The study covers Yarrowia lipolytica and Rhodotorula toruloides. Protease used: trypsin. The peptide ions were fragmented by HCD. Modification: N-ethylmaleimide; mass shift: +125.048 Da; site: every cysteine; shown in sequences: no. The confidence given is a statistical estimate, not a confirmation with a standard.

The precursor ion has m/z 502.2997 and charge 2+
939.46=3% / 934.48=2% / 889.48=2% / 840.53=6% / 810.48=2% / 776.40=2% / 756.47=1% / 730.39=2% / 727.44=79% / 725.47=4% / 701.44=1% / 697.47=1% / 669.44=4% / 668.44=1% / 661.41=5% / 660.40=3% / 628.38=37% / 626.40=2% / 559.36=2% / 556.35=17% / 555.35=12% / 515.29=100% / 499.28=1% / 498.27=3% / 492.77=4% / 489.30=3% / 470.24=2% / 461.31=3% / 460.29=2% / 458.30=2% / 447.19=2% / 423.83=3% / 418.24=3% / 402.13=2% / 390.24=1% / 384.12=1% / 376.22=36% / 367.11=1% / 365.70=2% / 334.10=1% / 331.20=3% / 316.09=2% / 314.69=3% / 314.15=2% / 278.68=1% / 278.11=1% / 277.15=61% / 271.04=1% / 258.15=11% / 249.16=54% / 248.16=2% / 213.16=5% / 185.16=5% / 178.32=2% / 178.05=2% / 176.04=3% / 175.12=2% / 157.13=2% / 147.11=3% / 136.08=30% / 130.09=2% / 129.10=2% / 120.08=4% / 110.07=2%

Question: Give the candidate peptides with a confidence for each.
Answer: YLVIPAATR
Conf.: 0.99
Close rivals: none found

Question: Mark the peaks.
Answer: 175.12 is y1, 418.24 is y4, 515.29 is y5, 258.15 is y5(2+), 628.38 is y6, 314.69 is y6(2+), 727.44 is y7, 840.53 is y8, 277.15 is b2, 376.22 is b3, 489.30 is b4, 498.27 is y5-NH3, 249.16 is a2, 185.16 is int LV-CO, 213.16 is int LV, 136.08 is imm. Y

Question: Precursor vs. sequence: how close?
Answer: With a calculated m/z of 502.3004, the error comes to -1.4 ppm.